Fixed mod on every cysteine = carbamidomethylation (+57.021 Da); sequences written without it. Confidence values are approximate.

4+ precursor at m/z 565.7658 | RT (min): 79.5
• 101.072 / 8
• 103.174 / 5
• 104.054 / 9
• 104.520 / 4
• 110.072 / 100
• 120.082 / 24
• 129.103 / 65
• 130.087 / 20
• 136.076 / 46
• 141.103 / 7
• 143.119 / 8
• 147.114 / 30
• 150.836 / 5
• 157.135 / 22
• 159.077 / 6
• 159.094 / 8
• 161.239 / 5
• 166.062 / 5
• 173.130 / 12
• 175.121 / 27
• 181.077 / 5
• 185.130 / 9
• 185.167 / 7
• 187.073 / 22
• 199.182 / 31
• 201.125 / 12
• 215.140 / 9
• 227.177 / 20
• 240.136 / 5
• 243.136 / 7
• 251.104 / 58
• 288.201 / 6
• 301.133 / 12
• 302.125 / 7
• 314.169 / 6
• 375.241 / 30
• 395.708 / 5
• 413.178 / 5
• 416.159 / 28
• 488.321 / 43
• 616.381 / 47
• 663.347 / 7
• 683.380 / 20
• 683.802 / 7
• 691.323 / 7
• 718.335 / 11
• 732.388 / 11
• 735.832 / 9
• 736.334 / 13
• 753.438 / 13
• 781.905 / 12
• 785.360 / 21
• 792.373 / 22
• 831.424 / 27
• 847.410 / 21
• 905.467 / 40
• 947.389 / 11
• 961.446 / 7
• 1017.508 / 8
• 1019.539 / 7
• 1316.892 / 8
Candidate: DYHFKVDN(deam)DENEHQLSLR
Est. probability: 0.50
Not ruled out: DYHFKVDNDEN(deam)EHQLSLR (prob. 0.50)
What each peak is (top candidate):
110.072  imm(H)
251.104  a2
616.381  y5
136.076  imm(Y)
488.321  y4
375.241  y3
416.159  b3
175.121  y1
120.082  imm(F)
785.360  y13 2+
736.334  y12 2+ M+1
753.438  y6
301.133  internal YH
201.125  internal LS
173.130  internal LS-CO
735.832  y12 2+
101.072  imm(Q)
691.323  b5
288.201  y2

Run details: In terms of species, the sample is from Homo sapiens. The sample: strain: HMEC; material: cell line. Protein digestion was performed with trypsin. Fragmentation method: HCD.